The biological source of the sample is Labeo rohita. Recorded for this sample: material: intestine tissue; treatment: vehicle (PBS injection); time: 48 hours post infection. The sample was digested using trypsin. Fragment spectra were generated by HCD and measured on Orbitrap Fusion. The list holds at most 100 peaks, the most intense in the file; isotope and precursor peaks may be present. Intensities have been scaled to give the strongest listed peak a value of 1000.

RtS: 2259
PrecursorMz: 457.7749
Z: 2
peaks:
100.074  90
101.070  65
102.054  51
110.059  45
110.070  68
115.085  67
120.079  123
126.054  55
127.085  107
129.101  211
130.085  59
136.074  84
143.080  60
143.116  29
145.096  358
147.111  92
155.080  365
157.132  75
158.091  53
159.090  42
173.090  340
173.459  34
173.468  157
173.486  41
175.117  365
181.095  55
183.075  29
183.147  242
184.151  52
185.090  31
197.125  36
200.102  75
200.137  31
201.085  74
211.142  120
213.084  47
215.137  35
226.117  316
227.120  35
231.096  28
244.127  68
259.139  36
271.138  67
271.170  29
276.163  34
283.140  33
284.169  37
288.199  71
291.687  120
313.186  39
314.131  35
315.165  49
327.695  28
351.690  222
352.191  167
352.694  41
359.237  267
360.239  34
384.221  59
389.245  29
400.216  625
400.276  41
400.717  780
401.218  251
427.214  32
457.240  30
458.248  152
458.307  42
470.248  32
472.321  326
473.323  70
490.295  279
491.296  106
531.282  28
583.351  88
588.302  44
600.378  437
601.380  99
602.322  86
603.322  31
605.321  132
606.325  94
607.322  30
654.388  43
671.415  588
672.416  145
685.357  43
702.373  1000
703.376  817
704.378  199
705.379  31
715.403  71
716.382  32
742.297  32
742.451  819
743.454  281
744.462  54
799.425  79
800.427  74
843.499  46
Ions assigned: 101.070 (immonium Q); 115.085 (int AA-CO); 143.080 (int AA); 145.096 (a2); 155.080 (b2-H2O); 158.091 (y1-NH3); 173.090 (b2); 175.117 (y1); 200.102 (int AQ); 226.117 (b3-H2O); 227.120 (b3-H2O iso1); 244.127 (b3); 271.138 (int AAQ); 288.199 (y2); 313.186 (int AQL); 315.165 (b4); 327.695 (y6-NH3++); 359.237 (y3); 360.239 (y3 iso1); 384.221 (int AAQL); 472.321 (y4); 473.323 (y4 iso1); 583.351 (y5-NH3); 600.378 (y5); 601.380 (y5 iso1); 654.388 (y6-NH3); 671.415 (y6); 672.416 (y6 iso1); 742.451 (y7); 743.454 (y7 iso1); 744.462 (y7 iso2); 843.499 (y8)
Match: ATAAQLAIR
Match probability: 70%
Also possible: ATAAQLALR - 30%
I/L variants: identical fragment masses.
Observed mass: 913.535 Da
Further peaks fit a co-eluting peptide: IPPDTLTR (2+), giving 211.142 (b2); 276.163 (y2); 389.245 (y3); 490.295 (y4); 605.321 (y5); 702.373 (y6); 799.425 (y7)